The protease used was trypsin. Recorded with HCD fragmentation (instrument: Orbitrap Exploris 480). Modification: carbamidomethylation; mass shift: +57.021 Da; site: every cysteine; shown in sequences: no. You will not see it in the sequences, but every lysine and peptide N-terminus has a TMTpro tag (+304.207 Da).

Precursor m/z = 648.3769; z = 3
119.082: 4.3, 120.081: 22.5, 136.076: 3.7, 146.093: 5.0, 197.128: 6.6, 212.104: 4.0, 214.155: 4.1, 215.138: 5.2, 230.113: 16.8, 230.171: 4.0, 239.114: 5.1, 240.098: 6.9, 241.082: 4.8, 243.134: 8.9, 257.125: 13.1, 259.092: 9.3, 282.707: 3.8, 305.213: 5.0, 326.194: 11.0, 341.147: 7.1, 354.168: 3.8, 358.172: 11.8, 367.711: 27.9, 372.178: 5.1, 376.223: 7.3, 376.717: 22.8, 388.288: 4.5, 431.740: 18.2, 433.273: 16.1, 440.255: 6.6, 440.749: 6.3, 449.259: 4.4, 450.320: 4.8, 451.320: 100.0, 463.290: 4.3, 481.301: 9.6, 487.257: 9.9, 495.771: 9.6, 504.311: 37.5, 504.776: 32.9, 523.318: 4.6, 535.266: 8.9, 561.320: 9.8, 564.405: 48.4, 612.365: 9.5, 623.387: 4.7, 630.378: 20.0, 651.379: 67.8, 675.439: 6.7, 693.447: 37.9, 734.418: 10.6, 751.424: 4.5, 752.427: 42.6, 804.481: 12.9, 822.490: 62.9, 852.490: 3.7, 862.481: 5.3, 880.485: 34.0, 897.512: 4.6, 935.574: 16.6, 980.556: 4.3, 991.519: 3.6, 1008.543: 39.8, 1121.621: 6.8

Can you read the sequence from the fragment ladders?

In neutral form, the 3+ precursor at m/z 648.3769 has a mass of 1942.109 Da.

Start at 19.018 (water plus a proton) and follow the y series from the C-terminus:
y1 451.320: +432.302 = K(+304.21)
y2 564.405: +113.085 = L/I
y3 693.447: +129.042 = E
y4 822.490: +129.043 = E
y5 935.574: +113.084 = L/I
How far from the last y ion to MH+? 1007.54 = an unassigned stretch

The b series goes from the N-terminus, and its starting value is a proton (1.007):
b1 433.273: +432.266 = Q with the terminal +304.21
b2 504.311: +71.038 = A
b3 651.379: +147.068 = F
b4 752.427: +101.048 = T
b5 880.485: +128.058 = Q
b6 1008.543: +128.058 = Q
b7 1121.621: +113.078 = L/I

Sequence matched: QAFTQQIEELK (theoretical mass 1942.102 Da). The ladders do not distinguish L from I.

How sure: confident, 99%
Matched peaks: 451.32 is y1+, 564.41 is y2+, 282.71 is y2++, 693.45 is y3+, 822.49 is y4+, 935.57 is y5+, 433.27 is b1+, 504.31 is b2+, 651.38 is b3+, 752.43 is b4+, 880.49 is b5+, 1008.54 is b6+, 1121.62 is b7+, 675.44 is y3-H2O+, 804.48 is y4-H2O+, 523.32 is y6-H2O++, 734.42 is b4-H2O+, 862.48 is b5-H2O+, 991.52 is b6-NH3+, 623.39 is a3+, 852.49 is a5+, 980.56 is a6+, 212.10 is TQ-H2O internal, 215.14 is IE-CO internal, 230.11 is TQ internal, 241.08 is EE-H2O internal, 243.13 is IE internal, 257.13 is QQ internal, 259.09 is EE internal, 354.17 is IEE-H2O internal, 358.17 is TQQ internal, 372.18 is IEE internal, 120.08 is immonium F, 305.21 is whole tag